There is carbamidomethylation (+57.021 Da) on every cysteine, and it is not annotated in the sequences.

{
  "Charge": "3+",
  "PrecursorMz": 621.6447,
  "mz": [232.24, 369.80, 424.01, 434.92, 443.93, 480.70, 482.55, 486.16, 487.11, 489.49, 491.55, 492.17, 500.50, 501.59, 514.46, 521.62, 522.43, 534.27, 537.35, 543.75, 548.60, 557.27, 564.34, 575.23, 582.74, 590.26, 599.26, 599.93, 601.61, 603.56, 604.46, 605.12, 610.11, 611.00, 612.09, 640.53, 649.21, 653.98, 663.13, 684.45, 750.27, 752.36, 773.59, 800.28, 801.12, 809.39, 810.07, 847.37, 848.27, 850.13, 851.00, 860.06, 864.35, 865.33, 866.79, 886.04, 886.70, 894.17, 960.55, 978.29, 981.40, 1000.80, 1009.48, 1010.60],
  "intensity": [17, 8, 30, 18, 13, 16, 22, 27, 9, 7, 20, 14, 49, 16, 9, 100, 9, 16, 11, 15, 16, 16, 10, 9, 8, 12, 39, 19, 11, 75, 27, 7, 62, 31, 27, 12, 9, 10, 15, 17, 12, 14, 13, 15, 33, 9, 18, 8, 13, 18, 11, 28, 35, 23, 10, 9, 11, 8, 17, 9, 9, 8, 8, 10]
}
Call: SSGTHGVFLLNSNGMDVK
Certainty: 0.90
Other candidates: none in contention
PTMs: none; Elemental formula: C79H127N23O27S; Calculated monoisotopic mass: 1861.8992 Da; Explained intensity: 18%; Bonds covered: 7 of 17; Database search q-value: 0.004
Ions assigned: {"y_4": 492.17, "y_6": 663.13, "y_7": 750.27, "y_8": 864.35, "y_9++": 489.49, "b_3": 232.24, "b_9++": 443.93, "b_10++": 500.50, "b_11++": 557.27, "b_16++": 809.39, "y_8-NH3": 847.37, "y_8 iso1": 865.33}

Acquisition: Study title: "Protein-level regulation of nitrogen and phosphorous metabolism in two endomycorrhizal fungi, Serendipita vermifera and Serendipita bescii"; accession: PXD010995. Derived from Serendipita vermifera MAFF 305830. Recorded for this sample: method: 2D LC-MS/MS, LTQ Orbitrap. Digest: trypsin. Expect fragment mass errors of up to 0.5 m/z.